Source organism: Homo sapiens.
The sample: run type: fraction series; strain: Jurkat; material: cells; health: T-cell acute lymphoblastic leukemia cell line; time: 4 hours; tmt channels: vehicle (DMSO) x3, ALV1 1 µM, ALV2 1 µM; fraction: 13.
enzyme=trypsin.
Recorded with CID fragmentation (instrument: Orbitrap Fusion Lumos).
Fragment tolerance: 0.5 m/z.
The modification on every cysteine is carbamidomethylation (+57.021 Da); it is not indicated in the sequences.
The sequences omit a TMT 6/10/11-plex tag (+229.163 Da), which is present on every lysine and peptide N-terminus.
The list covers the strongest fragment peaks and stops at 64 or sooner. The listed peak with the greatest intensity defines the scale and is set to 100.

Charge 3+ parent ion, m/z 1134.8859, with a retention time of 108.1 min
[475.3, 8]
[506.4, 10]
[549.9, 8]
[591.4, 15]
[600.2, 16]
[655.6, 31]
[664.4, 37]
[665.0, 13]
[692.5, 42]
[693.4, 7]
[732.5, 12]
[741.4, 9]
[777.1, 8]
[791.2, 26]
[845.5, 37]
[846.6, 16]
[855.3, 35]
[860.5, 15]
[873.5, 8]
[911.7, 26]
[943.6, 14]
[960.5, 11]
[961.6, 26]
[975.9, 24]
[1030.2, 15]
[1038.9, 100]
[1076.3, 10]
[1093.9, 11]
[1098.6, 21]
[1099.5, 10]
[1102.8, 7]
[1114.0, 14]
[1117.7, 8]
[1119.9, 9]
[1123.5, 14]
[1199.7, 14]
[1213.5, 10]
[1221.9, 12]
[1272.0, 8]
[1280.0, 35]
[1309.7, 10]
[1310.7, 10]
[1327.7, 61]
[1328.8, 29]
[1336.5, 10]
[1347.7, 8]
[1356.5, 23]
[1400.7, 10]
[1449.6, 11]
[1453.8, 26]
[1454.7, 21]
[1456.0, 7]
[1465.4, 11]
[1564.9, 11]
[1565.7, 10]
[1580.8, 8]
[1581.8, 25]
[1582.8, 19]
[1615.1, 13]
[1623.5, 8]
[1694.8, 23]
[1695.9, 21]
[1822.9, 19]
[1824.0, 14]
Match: FEGEPATHTQPGVQLQSNT[+27.9949]YDLQESNVR (tentative, 55%); FEGEPATHTQPGVQLQS[+27.9949]NTYDLQESNVR (speculative, 35%)
Taxon: Homo sapiens
Explained peaks (best match): y4 475.3, b2 506.4, b8 2+ 549.9, b10 2+ 664.4, b4 692.5, b4 iso1 693.4, y6 732.5, b12 2+ 741.4, b13 2+ 791.2, y7 845.5, y7 iso1 846.6, b14 2+ 855.3, b6 860.5, b15 2+ 911.7, b7-H2O or y8-NH3 943.6, y8 960.5, b7 or y16 2+ 961.6, b16 2+ 975.9, y18 2+ 1038.9, b18 2+ 1076.3, b8 1098.6, b8 iso1 1099.5, y19 2+ 1102.8, y9 1123.5, b9 1199.7, y21 2+ 1221.9, y22 2+ 1272.0, b21 2+ 1280.0, b10-H2O 1309.7, b10-NH3 1310.7, b10 1327.7, b10 iso1 1328.8, b22 2+ 1336.5, y24 2+ 1356.5, y26 2+ 1449.6, y12 1453.8, y12 iso1 1454.7, b24-H2O 2+ 1456.0, b13 1580.8, y13 1581.8, y13 iso1 1582.8, b27 2+ 1615.1, y14 1694.8, y14 iso1 1695.9, y15 1822.9, y15 iso1 1824.0